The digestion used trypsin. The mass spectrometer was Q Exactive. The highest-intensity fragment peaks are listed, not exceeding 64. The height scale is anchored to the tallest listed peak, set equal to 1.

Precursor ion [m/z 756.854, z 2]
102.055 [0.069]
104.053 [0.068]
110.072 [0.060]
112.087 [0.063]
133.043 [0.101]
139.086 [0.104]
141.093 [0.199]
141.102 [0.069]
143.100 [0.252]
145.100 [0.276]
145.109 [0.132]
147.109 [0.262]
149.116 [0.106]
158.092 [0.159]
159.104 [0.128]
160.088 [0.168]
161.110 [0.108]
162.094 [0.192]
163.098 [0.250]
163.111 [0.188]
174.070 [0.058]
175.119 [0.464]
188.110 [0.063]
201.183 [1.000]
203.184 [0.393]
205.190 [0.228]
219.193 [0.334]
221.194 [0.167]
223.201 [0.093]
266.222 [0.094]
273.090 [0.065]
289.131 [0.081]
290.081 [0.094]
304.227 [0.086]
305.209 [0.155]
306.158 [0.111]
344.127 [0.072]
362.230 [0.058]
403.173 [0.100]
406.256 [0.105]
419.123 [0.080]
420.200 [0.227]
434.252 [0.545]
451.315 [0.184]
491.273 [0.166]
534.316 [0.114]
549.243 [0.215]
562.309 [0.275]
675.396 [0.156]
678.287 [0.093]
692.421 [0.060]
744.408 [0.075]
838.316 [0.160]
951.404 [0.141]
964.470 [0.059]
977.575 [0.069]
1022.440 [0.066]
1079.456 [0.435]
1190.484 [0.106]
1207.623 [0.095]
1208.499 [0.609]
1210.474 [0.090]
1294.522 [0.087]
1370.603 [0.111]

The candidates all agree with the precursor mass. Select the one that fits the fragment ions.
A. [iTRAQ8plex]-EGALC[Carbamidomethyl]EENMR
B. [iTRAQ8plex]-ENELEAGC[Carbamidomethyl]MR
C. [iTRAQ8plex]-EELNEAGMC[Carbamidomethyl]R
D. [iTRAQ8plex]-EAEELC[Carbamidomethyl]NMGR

A
How many b and y ions match? 14 for A, 4 for B, 3 for C and 3 for D.

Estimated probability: 99%
Ion assignments:
102.06  immonium E
104.05  immonium M
112.09  immonium R-NH3
133.04  immonium C(cam)
158.09  y1-NH3
175.12  y1
289.13  y2-NH3
305.21  cleaved tag
306.16  y2
403.17  y3-NH3
406.26  a1
419.12  int(C[Carbamidomethyl]EE)
420.20  y3
434.25  b1
491.27  b2
534.32  a3
549.24  y4
562.31  b3
675.40  b4
678.29  y5
838.32  y6
951.40  y7
964.47  b6
1022.44  y8
1079.46  y9